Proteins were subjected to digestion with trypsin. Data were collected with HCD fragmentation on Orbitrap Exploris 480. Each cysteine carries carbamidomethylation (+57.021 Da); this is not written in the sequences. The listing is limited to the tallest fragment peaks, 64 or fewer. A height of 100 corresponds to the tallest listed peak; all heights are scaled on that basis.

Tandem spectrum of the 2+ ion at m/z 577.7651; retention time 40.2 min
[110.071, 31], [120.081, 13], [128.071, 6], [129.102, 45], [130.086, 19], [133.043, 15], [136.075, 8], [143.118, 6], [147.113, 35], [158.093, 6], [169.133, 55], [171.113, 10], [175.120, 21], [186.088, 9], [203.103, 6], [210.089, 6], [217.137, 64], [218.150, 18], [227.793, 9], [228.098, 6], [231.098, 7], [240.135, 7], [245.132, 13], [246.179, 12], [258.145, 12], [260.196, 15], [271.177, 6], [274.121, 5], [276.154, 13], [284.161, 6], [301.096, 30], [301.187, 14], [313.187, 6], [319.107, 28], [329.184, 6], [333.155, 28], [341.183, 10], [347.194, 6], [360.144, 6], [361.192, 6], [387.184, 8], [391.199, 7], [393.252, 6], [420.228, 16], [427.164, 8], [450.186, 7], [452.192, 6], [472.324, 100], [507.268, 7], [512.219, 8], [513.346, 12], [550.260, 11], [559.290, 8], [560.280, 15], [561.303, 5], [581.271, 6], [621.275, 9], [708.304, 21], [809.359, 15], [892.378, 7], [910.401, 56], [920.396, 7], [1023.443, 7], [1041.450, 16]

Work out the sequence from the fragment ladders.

The 2+ precursor ion, m/z 577.7651, has neutral mass 1153.516 Da.

y ions read from the C-terminal end; the starting point is water plus a proton (19.018):
y1 147.113: +128.095 = K
y2 276.154: +129.041 = E
y? 621.275: +345.121 = a stretch that the mass alone does not identify
y? 708.304: +87.029 = S
y? 809.359: +101.055 = T
y? 910.401: +101.042 = T
y? 1041.450: +131.049 = M
How far from the last y ion to MH+? 113.07 = L/I

So far the sequence reads LMTTS(345.121 Da)EK, with masses in place of the unread parts. Leu and Ile weigh the same, so both are written L.

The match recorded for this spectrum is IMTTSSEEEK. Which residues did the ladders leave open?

The gap of 345.121 is SEE, calculated 345.117.
Peptide mass: 1153.517 Da (calculated).

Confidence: 99%
Interpreted peaks: y1-H2O (129.10) | y1-NH3 (130.09) | y1 (147.11) | a2 (217.14) | b2 (245.13) | y2-H2O (258.15) | y2 (276.15) | y3-H2O (387.18) | y9-H2O²⁺ (512.22) | y5 (621.28) | y6 (708.30) | y7 (809.36) | y8-H2O (892.38) | y8 (910.40) | y9-H2O (1023.44) | y9 (1041.45)